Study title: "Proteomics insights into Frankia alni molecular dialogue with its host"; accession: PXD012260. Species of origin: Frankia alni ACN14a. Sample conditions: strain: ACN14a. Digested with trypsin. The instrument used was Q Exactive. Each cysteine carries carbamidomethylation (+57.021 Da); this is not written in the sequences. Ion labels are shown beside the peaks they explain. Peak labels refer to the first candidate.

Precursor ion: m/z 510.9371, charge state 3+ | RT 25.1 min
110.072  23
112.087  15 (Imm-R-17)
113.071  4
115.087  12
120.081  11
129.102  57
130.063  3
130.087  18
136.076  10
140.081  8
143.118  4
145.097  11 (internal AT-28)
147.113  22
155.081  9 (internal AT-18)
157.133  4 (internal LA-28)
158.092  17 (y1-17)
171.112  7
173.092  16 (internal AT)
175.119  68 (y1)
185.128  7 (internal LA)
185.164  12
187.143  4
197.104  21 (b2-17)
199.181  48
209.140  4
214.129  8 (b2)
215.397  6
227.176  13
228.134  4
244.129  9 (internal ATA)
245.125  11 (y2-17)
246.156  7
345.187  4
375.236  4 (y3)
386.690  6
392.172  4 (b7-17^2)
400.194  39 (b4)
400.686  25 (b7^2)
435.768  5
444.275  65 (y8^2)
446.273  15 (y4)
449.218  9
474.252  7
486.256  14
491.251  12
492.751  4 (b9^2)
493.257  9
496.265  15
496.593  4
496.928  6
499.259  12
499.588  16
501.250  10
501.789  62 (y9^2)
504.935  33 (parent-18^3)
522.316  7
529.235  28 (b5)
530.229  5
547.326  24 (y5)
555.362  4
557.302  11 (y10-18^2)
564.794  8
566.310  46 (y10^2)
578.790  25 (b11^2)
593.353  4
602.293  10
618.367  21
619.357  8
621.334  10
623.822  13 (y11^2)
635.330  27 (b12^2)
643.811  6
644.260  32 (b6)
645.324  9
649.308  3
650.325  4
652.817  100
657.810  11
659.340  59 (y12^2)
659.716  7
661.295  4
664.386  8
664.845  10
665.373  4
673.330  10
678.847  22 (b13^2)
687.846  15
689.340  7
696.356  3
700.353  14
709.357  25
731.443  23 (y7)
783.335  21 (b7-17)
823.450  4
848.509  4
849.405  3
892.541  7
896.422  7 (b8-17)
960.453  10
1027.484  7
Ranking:
1) GRADEDRLATALSR [99%]
Modified residues: none; Chemical formula: C61H107N23O23; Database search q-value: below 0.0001; Protein match: Elongation factor G (FRAAL2131, Q0RNV6); Protein's organism: Frankia alni; Precursor neutral mass: 1529.789 Da